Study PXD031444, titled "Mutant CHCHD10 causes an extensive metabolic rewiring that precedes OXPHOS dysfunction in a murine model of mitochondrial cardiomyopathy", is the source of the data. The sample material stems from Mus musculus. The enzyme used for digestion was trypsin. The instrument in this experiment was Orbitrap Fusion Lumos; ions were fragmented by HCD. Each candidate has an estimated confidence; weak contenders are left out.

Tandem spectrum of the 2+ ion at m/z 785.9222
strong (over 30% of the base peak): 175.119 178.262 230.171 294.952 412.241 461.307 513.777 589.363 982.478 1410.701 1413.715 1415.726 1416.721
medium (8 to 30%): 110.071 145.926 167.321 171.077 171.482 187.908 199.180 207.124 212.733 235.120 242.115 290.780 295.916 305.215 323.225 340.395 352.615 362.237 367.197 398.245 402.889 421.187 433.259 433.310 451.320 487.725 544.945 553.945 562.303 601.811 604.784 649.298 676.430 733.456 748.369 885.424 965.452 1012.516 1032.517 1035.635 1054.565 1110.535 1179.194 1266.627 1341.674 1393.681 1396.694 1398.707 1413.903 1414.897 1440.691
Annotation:
110.07: imm. H
175.12: y1+
305.22: intact tag
362.24: b1+
412.24: b5++
421.19: y3+
433.26: int PHVV
433.31: a2+
461.31: b2+
562.30: int PHVVE
589.36: b3+
649.30: y5+
748.37: y6+
885.42: y7+
965.45: y8-NH3+
982.48: y8+
1110.54: y9+
Shortlist:
#1 [TMTpro]-GVQPHVVEMDR [99%]
Mass error: +2.6 ppm; Matched intensity: 31%; Cleavages seen: 8 of 10; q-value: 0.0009; From protein: LIM zinc-binding domain-containing Nebulette (Nebl, Q9DC07); Location: 160-170; Neutral mass: 1569.830 Da; Residues whose order the peaks leave open: V7-E8, M9-D10